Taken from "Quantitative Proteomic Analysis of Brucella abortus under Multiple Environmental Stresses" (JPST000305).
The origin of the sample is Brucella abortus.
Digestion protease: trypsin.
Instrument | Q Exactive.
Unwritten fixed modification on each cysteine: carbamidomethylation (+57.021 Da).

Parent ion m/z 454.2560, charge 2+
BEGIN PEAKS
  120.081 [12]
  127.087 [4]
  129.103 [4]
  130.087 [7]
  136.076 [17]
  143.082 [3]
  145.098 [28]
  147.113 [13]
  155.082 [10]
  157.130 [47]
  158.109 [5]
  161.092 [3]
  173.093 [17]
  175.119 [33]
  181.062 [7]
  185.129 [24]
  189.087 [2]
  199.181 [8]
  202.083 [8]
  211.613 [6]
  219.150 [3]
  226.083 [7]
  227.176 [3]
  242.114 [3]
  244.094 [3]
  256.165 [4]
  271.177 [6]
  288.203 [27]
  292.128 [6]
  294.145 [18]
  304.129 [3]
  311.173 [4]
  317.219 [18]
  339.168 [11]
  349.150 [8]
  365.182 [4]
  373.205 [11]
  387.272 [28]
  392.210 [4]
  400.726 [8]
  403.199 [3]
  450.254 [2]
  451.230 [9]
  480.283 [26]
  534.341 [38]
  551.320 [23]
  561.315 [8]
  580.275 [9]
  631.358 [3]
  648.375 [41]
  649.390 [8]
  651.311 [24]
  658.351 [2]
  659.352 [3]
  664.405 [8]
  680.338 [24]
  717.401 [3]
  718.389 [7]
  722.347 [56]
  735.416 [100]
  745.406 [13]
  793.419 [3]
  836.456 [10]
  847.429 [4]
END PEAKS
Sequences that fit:
1) ATSNFVLR 0.99
Mods: none
Theoretical neutral mass: 906.4923 Da
Matched intensity: 40%
Protein match: Lipoprotein (BruAb1_1786, Q57B81)
Residues: 129-136
Measured neutral mass: 906.497 Da
Marked peaks:
BEGIN PEAKS
  120.081 [12] <imm(F)>
  127.087 [4] <?>
  129.103 [4] <?>
  130.087 [7] <?>
  136.076 [17] <?>
  143.082 [3] <?>
  145.098 [28] <a2>
  147.113 [13] <?>
  155.082 [10] <b2-H2O>
  157.130 [47] <?>
  158.109 [5] <?>
  161.092 [3] <int TS-CO>
  173.093 [17] <b2>
  175.119 [33] <y1>
  181.062 [7] <?>
  185.129 [24] <?>
  189.087 [2] <int TS>
  199.181 [8] <?>
  202.083 [8] <int SN>
  211.613 [6] <?>
  219.150 [3] <?>
  226.083 [7] <?>
  227.176 [3] <?>
  242.114 [3] <b3-H2O>
  244.094 [3] <?>
  256.165 [4] <?>
  271.177 [6] <y2-NH3>
  288.203 [27] <y2>
  292.128 [6] <?>
  294.145 [18] <?>
  304.129 [3] <?>
  311.173 [4] <?>
  317.219 [18] <?>
  339.168 [11] <?>
  349.150 [8] <int SNF>
  365.182 [4] <?>
  373.205 [11] <?>
  387.272 [28] <y3>
  392.210 [4] <?>
  400.726 [8] <?>
  403.199 [3] <?>
  450.254 [2] <?>
  451.230 [9] <?>
  480.283 [26] <?>
  534.341 [38] <y4>
  551.320 [23] <?>
  561.315 [8] <?>
  580.275 [9] <?>
  631.358 [3] <y5-NH3>
  648.375 [41] <?>
  649.390 [8] <?>
  651.311 [24] <?>
  658.351 [2] <?>
  659.352 [3] <?>
  664.405 [8] <?>
  680.338 [24] <?>
  717.401 [3] <y6-H2O>
  718.389 [7] <y6-NH3>
  722.347 [56] <?>
  735.416 [100] <y6>
  745.406 [13] <?>
  793.419 [3] <?>
  836.456 [10] <y7>
  847.429 [4] <?>
END PEAKS
Probable co-eluting peptide: ALAAEFER (2+, m/z 453.74): b2 185.13, b3 256.17, y3 451.23, y4 580.28, y5 651.31, y6 722.35